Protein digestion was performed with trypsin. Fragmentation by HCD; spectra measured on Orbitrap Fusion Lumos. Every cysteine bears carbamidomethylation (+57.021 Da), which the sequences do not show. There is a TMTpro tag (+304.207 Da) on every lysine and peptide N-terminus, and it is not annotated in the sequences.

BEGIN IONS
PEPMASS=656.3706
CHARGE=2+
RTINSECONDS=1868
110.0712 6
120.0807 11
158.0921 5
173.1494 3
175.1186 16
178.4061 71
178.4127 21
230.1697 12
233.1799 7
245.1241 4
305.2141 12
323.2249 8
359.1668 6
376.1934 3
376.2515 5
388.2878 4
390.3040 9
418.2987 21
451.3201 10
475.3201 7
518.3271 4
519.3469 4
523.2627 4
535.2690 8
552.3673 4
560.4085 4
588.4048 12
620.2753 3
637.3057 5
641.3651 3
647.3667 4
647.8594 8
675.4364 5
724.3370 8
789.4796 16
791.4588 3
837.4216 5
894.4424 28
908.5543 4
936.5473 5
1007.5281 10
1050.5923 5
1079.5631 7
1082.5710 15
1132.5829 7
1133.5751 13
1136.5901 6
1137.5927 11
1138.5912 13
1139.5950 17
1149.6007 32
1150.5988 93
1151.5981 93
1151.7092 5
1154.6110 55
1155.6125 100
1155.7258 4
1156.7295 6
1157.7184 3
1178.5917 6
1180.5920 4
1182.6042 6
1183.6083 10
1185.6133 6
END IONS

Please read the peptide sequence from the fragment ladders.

Since the precursor at m/z 656.3706 has charge 2+, its neutral mass is 1310.727 Da.

With water plus a proton (19.018) as the starting point, the y ladder from the C-terminus reads:
y1 175.1186: +156.1008 = R
y3 376.1934: +201.0748 = a gap that may be N + S (this step gives no order)
y4 523.2627: +147.0693 = F
y5 637.3057: +114.0430 = N
y6 724.3370: +87.0313 = S
y7 837.4216: +113.0846 = L/I
y8 894.4424: +57.0208 = G
Whole peptide (MH+) minus the last y ion: 417.29 = L/I with the terminal +304.21

The b ladder begins at 1.007 (a proton) and is read from the N-terminus:
b1 418.2987: +417.2914 = L/I with the terminal +304.21
b2 475.3201: +57.0214 = G
b3 588.4048: +113.0847 = L/I
b4 675.4364: +87.0316 = S
b5 789.4796: +114.0432 = N
b6 936.5473: +147.0677 = F
b7 1050.5923: +114.0450 = N
Gap from the last b ion to MH+ - H2O: 243.13 = a gap that may be R + S (this step gives no order)

Given the precursor mass, the b ion at 1050.5923 and the y ion at 175.1186 break bonds that are 87.03 apart: S

It matches LGLSNFNSR, which is 1310.727 Da by calculation. The steps do not tell L from I, so the letters chosen there are not shown by the ladders.

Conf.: high
Ion assignments: 120.0807 F immonium, 158.0921 y1-17, 175.1186 y1, 245.1241 y2-17, 305.2141 cleaved tag, 359.1668 y3-17, 376.1934 y3, 390.3040 a1, 418.2987 b1, 475.3201 b2, 523.2627 y4, 560.4085 a3, 588.4048 b3, 620.2753 y5-17, 637.3057 y5, 647.3667 precursor-18^2, 647.8594 precursor-17^2, 675.4364 b4, 724.3370 y6, 789.4796 b5, 837.4216 y7, 894.4424 y8, 908.5543 a6, 936.5473 b6, 1050.5923 b7